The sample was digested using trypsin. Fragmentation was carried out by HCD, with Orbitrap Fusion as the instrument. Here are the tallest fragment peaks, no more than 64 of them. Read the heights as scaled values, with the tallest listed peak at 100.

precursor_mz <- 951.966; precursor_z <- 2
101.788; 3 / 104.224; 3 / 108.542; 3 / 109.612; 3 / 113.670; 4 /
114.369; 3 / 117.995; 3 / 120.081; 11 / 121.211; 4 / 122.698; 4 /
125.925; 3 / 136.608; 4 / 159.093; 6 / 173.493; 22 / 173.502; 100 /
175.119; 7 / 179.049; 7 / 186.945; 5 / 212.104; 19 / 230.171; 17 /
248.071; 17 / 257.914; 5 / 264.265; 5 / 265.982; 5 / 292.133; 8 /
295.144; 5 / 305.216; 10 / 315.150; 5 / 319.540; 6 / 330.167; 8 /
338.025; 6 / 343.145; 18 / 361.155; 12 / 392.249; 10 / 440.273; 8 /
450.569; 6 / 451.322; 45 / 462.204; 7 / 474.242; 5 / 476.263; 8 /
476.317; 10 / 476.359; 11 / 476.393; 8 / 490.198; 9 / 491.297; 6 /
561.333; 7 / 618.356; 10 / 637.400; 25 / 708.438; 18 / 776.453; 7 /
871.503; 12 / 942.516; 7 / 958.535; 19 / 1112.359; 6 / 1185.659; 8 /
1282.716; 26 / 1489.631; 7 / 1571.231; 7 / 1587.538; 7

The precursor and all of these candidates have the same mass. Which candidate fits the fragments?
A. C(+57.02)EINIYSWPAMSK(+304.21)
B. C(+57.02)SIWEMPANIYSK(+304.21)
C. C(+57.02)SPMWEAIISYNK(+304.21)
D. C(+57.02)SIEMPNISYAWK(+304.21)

Selected: D, C(+57.02)SIEMPNISYAWK(+304.21). The number of matched b and y ions is 1 for A, 3 for B, 2 for C and 10 for D.

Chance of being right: 90%
Ions assigned:
159.093: W immonium
248.071: b2
305.216: whole tag
330.167: int(SIE)
343.145: b3-H2O
361.155: b3
451.322: y1
462.204: a4
490.198: b4
637.400: y2
708.438: y3
871.503: y4
958.535: y5
1185.659: y7
1282.716: y8